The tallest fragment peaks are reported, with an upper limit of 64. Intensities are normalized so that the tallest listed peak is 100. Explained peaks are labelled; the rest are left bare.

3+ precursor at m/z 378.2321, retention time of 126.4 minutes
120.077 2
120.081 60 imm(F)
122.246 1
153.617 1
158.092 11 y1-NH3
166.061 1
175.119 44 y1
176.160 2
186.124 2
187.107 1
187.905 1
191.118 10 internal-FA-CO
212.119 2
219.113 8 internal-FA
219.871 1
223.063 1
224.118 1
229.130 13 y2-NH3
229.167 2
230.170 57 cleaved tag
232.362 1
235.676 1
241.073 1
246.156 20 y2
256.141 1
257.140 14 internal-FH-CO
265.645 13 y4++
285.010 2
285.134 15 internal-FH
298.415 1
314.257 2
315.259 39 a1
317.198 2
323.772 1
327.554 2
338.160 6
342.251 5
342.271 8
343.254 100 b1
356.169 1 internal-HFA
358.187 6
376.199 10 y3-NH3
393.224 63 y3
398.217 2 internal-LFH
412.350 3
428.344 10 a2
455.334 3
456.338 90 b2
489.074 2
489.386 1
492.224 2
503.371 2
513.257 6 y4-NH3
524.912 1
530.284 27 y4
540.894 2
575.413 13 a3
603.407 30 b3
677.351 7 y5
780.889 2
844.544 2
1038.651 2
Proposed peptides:
#1 [+229.1629]-ILFHFAR [firm, 99%]
PTMs: a TMT 6/10/11-plex tag on the N-terminus
Explained intensity: 89%
Bonds covered: 6 of 6
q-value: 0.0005
Protein match: ADP-ribosylation factor-binding protein GGA1 (GGA1, Q9UJY5)
Protein positions: 525-531
Organism: Homo sapiens

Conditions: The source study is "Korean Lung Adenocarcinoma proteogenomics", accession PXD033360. Source species: Homo sapiens. The sample: material: lung tissue; clinical group: never-smoker lung adenocarcinoma without EGFR or ALK alteration; extract: tryptic peptides, high-pH reversed-phase fraction, global proteome; fraction: 12. Protein digestion was performed with trypsin. MS/MS on Q Exactive, fragmentation by HCD.